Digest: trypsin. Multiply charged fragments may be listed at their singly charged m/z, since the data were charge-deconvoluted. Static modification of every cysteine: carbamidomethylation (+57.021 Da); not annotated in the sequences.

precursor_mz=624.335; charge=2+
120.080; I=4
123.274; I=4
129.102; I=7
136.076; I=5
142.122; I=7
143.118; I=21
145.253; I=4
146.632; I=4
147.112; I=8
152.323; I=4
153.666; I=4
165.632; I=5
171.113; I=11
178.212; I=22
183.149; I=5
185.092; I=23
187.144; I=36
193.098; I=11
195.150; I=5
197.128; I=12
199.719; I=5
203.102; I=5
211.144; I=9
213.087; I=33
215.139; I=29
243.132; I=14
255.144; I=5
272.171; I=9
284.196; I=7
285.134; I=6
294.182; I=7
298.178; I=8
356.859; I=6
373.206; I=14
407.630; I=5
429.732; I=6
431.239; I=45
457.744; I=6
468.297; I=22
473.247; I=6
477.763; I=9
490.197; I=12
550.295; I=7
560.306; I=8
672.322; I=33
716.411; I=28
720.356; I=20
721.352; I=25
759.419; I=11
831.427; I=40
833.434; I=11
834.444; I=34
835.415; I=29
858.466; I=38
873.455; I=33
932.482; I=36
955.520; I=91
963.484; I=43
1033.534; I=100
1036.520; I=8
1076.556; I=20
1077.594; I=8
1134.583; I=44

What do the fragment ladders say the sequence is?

Precursor m/z = 624.335, charge = 2+, neutral mass = 1246.655 Da.

Start at 19.018 (water plus a proton) and follow the y series from the C-terminus:
y1 147.112: +128.094 = K
y2 294.182: +147.070 = F
y3 431.239: +137.057 = H
y(n) 716.411: +285.172 = a gap (residues unknown)
y(n) 831.427: +115.016 = D
y(n) 932.482: +101.055 = T
y(n) 1033.534: +101.052 = T
y(n) 1134.583: +101.049 = T
What remains between the final y ion and the whole peptide (MH+)? 113.08 = L/I

Sequence with mass gaps: LTTTD<285.172>HFK. Any L could be I.

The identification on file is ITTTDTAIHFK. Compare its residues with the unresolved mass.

The gap of 285.172 is TAI, calculated 285.169.
Peptide mass: 1246.656 Da (calculated).

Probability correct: 99%
Peaks accounted for: imm(F) 120.080; y1-H2O 129.102; y1 147.112; a2 187.144; b2-H2O 197.128; b2 215.139; y2 294.182; b3-H2O 298.178; y3 431.239; y8-H2O^2 457.744; y6 716.411; y7 831.427; y8 932.482; y9 1033.534; y10 1134.583